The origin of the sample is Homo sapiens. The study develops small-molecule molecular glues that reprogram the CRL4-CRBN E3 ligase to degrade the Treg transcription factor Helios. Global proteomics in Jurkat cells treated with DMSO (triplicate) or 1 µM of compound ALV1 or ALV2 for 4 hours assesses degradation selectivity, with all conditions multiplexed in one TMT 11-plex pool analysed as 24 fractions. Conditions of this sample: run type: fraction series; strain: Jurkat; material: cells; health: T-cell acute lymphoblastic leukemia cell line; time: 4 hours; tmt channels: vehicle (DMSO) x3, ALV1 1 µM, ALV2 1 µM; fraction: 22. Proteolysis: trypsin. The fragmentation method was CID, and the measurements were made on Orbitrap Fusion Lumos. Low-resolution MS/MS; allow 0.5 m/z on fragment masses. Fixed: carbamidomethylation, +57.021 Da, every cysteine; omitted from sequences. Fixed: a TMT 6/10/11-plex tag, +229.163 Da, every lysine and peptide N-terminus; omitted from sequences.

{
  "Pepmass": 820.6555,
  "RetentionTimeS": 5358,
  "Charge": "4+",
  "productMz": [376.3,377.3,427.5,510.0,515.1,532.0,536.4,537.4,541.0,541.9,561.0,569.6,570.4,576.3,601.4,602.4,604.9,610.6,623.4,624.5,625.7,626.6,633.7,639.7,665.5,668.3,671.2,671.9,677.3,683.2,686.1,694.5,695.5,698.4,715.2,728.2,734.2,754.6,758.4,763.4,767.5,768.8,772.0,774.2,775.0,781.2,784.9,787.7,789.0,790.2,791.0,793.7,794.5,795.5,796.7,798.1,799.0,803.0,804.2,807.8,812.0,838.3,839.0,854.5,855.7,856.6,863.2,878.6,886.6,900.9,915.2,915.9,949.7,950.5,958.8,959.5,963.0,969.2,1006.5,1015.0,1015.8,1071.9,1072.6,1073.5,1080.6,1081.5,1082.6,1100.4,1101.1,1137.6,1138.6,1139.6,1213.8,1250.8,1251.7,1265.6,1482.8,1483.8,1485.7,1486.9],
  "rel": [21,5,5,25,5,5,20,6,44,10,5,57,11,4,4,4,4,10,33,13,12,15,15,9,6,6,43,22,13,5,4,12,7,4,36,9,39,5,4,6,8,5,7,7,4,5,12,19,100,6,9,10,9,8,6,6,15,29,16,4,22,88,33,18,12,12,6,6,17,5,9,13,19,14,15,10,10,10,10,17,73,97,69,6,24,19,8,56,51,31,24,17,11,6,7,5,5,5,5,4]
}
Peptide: GSNTSWRPGTGSEQPGSILGPECASCK picked at isotope +1 95%
Modifications: only the fixed ones
Share of listed intensity explained: 43%
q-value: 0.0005
Taxon: Homo sapiens
Order not fixed by the main ion series: G1-S2, N3-R7, P8-E13, P21-E22
Fragment ions: 376.3 -> y1; 377.3 -> y1 isotope; 510.0 -> b7(2+); 536.4 -> y2; 537.4 -> y2 isotope; 541.0 -> y7(2+); 569.6 -> y8(2+); 623.4 -> y3; 624.5 -> y3 isotope; 694.5 -> y4; 695.5 -> y4 isotope; 754.6 -> y12(2+); 774.2 -> b13(2+); 803.0 -> y13(2+); 838.3 -> b14(2+); 854.5 -> y5; 855.7 -> y5 isotope; 886.6 -> b15(2+); 915.2 -> b16(2+); 949.7 -> b17-H2O(2+); 958.8 -> b17(2+); 969.2 -> y25(3+); 1015.0 -> b18(2+); 1071.9 -> b19(2+); 1080.6 -> y7; 1081.5 -> y7 isotope; 1100.4 -> b20(2+); 1137.6 -> y8; 1138.6 -> y8 isotope; 1250.8 -> y9